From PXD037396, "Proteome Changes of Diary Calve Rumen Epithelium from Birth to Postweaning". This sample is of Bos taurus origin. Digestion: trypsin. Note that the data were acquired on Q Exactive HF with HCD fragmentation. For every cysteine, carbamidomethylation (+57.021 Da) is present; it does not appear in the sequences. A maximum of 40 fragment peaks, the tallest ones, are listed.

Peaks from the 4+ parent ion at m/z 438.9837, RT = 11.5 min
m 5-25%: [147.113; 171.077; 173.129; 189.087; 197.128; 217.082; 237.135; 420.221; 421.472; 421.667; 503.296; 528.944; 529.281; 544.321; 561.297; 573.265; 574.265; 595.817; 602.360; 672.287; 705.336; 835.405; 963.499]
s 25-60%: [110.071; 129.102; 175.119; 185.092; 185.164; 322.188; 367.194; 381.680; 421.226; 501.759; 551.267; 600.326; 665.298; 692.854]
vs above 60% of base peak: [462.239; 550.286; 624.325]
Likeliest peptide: APSIHGGSGGR[+14.0157]GVSVSSAR, 35%
Precursor neutral mass: 1751.906 Da
Fragment annotation: 110.071: immonium H, 175.119: y1, 420.221: y4, 421.226: y18++++, 462.239: y15+++, 528.944: y17+++, 529.281: y17+++ isotope, 561.297: y18+++, 595.817: y13++, 624.325: y14++, 692.854: y15++